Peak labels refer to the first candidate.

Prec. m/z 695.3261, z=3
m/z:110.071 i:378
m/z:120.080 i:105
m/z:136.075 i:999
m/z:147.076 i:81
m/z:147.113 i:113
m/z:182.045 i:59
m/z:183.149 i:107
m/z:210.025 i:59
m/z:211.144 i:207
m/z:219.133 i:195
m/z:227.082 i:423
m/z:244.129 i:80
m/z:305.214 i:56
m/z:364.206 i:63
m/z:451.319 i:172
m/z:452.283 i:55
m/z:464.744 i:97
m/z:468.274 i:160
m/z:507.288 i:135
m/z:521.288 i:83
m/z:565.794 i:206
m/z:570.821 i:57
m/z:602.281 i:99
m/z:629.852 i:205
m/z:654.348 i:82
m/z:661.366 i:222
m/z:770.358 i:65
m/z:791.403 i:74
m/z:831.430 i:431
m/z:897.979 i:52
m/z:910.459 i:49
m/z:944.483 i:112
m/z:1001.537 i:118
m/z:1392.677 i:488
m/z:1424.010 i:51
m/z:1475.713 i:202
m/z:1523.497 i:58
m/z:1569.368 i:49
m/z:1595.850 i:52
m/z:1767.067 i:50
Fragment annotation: 110.071 = immonium H | 120.080 = immonium F | 136.075 = immonium Y | 219.133 = y2 | 305.214 = whole tag | 602.281 = int PVEFE | 654.348 = b3 | 770.358 = b10(2+) | 791.403 = b4 | 1392.677 = b9 | 1475.713 = b10-64
First choice: (tmtpro)-M(ox)TTHPVEFEM(ox)YYSL
Match probability: 0.90
PTMs: a TMTpro tag on the N-terminus, oxidation on M1 and oxidation on M10; Calculated mass: 2082.9603 Da; Backbone bonds with an ion: 5 of 13; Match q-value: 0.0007; Stretches of unproven order: M1-T3, P5-E9, S13-L14

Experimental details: Proteins were digested with trypsin. Recorded on Orbitrap Exploris 480. Note that fragments of known charge are reported as if singly charged.